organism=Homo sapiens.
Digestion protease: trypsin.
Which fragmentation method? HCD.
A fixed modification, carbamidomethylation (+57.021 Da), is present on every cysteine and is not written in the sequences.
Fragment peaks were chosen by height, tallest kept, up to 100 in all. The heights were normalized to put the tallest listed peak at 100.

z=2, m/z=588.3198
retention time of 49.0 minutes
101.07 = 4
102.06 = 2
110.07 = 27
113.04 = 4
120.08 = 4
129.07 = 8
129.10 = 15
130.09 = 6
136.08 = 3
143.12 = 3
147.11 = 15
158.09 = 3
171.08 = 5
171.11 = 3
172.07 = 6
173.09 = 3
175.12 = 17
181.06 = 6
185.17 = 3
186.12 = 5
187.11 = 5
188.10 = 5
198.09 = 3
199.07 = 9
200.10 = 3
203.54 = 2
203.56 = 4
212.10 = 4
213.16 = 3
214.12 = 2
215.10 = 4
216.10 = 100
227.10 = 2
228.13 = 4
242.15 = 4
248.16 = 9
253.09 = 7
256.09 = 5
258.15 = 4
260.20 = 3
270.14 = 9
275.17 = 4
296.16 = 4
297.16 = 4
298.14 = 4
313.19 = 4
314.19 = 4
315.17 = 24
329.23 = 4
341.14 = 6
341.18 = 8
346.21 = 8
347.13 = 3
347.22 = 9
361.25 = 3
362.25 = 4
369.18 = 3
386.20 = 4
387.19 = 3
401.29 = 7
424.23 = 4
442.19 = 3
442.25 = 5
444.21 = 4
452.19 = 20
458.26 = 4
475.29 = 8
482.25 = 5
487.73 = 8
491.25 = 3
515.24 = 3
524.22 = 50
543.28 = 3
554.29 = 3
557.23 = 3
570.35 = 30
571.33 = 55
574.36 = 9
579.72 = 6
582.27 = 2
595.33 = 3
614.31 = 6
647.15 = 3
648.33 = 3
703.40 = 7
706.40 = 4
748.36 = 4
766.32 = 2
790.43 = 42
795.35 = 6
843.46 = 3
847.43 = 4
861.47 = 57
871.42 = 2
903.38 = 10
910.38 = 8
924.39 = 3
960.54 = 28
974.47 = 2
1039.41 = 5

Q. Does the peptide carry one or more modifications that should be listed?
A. Modifications to report: none.

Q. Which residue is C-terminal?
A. K, that is, lysine.

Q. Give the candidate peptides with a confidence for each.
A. TNVASEVQVTK - 99%

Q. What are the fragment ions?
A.
101.07	imm(Q)
102.06	imm(E)
129.10	y1-H2O
130.09	y1-NH3
147.11	y1
188.10	a2
198.09	b2-H2O
199.07	b2-NH3
216.10	b2
248.16	y2
258.15	internal VAS
298.14	b3-NH3
315.17	b3
369.18	b4-NH3
386.20	b4
387.19	internal VASE
444.21	internal SEVQ
458.26	y4-NH3
475.29	y4
574.36	y5
703.40	y6
790.43	y7
843.46	y8-H2O
861.47	y8
960.54	y9